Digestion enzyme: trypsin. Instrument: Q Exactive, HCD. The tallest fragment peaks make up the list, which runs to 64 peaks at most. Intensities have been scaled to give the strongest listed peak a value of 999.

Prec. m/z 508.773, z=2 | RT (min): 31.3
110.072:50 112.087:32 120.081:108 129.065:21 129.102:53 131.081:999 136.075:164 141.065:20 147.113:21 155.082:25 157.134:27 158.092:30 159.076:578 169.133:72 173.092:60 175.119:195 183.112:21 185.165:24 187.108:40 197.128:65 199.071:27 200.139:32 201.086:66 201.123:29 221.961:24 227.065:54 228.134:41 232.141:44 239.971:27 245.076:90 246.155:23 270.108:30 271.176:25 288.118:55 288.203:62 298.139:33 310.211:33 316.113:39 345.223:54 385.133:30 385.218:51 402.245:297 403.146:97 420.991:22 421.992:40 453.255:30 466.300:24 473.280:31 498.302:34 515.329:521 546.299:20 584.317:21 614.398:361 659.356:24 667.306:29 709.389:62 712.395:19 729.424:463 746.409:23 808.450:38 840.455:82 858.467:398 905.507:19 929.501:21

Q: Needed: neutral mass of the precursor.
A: The expression (m/z − 1.00728) × 2 evaluates to 1015.531 Da.

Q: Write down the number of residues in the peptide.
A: Residue count: 9.

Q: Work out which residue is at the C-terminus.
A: Arginine (R).

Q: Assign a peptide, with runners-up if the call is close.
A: SAEDVINLR [0.99]

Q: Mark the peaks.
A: {"112.09": "R-NH3 immonium", "131.08": "a2", "141.07": "b2-H2O", "158.09": "y1-NH3", "159.08": "b2", "173.09": "AE-CO internal", "175.12": "y1", "200.14": "IN-CO internal", "201.09": "AE internal", "227.07": "ED-H2O internal", "228.13": "IN internal", "245.08": "ED internal", "270.11": "b3-H2O", "271.18": "y2-NH3", "288.12": "b3", "288.20": "y2", "316.11": "AED internal", "385.13": "b4-H2O", "385.22": "y3-NH3", "402.25": "y3", "403.15": "b4", "498.30": "y4-NH3", "515.33": "y4", "614.40": "y5", "712.40": "y6-NH3", "729.42": "y6", "840.46": "y7-H2O", "858.47": "y7", "929.50": "y8"}

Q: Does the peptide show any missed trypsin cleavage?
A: Zero.

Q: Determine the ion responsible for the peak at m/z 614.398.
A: The m/z 614.398 peak is y5, meaning the last 5 residues (VINLR), charge 1+.

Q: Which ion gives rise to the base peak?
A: m/z 131.081 = a2; the first 2 residues (SA), charge 1+, minus CO.